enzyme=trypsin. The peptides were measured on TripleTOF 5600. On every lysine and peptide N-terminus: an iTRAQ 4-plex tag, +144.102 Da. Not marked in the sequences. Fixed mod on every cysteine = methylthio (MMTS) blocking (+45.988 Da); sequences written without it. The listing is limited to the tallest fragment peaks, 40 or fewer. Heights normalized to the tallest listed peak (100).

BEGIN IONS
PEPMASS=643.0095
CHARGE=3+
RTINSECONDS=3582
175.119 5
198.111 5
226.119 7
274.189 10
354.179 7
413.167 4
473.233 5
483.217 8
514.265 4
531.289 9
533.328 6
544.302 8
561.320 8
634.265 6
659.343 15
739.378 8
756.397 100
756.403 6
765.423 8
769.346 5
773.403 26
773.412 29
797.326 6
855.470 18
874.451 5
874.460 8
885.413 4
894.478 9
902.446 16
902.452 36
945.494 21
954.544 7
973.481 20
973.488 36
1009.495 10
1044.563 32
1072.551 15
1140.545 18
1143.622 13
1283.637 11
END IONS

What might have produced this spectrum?
RPYPDEAVVPQQEVR
Match probability: 0.99

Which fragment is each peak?
175.119 y1
274.189 y2
531.289 y4
659.343 y5
756.403 y6
855.470 y7
954.544 y8
561.320 b3
773.403 b5
902.446 b6
973.488 b7
1072.551 b8
514.265 y4-NH3
739.378 y6-NH3
544.302 b3-NH3
885.413 b6-NH3
533.328 a3
874.451 a6
945.494 a7
1044.563 a8
354.179 int(PQQ)
413.167 int(PDEA)
483.217 int(PQQE)

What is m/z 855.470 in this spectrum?
m/z 855.470 is identified as y7, representing the last 7 residues (VPQQEVR), charge 1+.

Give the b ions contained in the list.
b3, b5, b6, b7 and b8.

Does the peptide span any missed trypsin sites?
Count: 0.

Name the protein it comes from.
Uncharacterized protein (DN052_07885, A0A2W1K320), residues 270 to 284.